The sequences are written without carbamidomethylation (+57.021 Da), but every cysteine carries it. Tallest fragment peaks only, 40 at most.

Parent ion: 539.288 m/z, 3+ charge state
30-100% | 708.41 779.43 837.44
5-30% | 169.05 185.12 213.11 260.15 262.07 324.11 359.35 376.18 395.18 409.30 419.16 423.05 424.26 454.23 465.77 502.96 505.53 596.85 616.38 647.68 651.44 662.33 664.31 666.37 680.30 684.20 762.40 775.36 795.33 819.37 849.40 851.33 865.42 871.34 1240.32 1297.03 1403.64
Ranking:
  IVSHNDLEGEYVLK (very strong, 99%)
Modifications: none
Bond coverage: 7 of 13
Observed mass: 1614.842 Da
Stretches of unproven order: I1-V2, S3-D6, E10-Y11, L13-K14
Fragment matches: 708.41 y6 | 837.44 y7 | 779.43 b7 | 666.37 b6 | 419.16 y7++ or b4-H2O | 185.12 a2 | 1403.64 y12 | 359.35 y3 | 213.11 b2 | 260.15 y2 | 409.30 a4 | 651.44 y5 | 762.40 b7-NH3

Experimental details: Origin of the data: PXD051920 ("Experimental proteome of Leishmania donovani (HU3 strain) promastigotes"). Biological source: Leishmania donovani. The sample: strain: HU3; material: promastigote cells; time: mid-logarithmic growth phase; medium: RPMI with 10% fetal bovine serum and hemin. The peptides result from digestion with trypsin. Mass spectrometer: LTQ Orbitrap Velos. Fragment tolerance: 0.5 m/z.